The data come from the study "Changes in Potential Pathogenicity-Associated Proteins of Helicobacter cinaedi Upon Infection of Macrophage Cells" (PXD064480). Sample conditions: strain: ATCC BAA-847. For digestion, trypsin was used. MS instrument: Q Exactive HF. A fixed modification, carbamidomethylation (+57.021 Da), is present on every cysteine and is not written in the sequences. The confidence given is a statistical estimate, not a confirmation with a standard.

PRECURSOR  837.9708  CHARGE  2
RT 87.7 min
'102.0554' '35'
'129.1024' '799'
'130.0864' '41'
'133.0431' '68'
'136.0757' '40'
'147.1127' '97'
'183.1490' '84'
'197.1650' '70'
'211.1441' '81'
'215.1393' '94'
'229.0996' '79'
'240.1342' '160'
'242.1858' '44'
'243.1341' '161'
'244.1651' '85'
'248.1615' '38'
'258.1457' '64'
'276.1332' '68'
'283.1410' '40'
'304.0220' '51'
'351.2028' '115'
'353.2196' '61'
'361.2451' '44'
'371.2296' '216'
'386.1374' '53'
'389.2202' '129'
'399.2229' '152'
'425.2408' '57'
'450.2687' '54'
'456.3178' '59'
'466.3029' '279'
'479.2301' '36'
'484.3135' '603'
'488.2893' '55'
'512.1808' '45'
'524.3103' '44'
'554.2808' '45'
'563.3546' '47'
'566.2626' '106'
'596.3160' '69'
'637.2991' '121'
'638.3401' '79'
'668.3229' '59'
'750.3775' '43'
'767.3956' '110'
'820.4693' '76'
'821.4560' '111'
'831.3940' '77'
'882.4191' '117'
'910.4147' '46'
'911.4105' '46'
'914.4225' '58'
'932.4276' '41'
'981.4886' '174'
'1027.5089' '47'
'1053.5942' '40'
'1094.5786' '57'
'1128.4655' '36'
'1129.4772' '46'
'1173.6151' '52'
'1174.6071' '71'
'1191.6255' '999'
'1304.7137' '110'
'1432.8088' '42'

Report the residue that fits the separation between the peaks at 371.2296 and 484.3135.
The separation is 113.0839, consistent with leucine or isoleucine (L/I) at residue mass 113.0841.

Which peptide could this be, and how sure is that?
IEKLPIVDENYTLK (99%)

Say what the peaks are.
imm E 102.0554 | y1-H2O 129.1024 | y1-NH3 130.0864 | imm Y 136.0757 | y1 147.1127 | int LP-CO 183.1490 | int LP 211.1441 | a2 215.1393 | int EK-H2O 240.1342 | y2-H2O 242.1858 | b2 243.1341 | int EK 258.1457 | b3-H2O 353.2196 | y3 361.2451 | b3 371.2296 | int PIVD 425.2408 | a4 456.3178 | b4-H2O 466.3029 | b4 484.3135 | y4 524.3103 | int PIVDE 554.2808 | b5-H2O 563.3546 | y10^2 596.3160 | int PIVDEN 668.3229 | y6 767.3956 | y7 882.4191 | y8 981.4886 | y9 1094.5786 | y10-H2O 1173.6151 | y10-NH3 1174.6071 | y10 1191.6255 | y11 1304.7137 | y12 1432.8088

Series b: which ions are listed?
b2, b3 and b4.

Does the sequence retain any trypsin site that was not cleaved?
n = 1; after K3.

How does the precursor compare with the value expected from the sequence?
Using the theoretical m/z of 837.9693, one obtains an error of +1.8 ppm.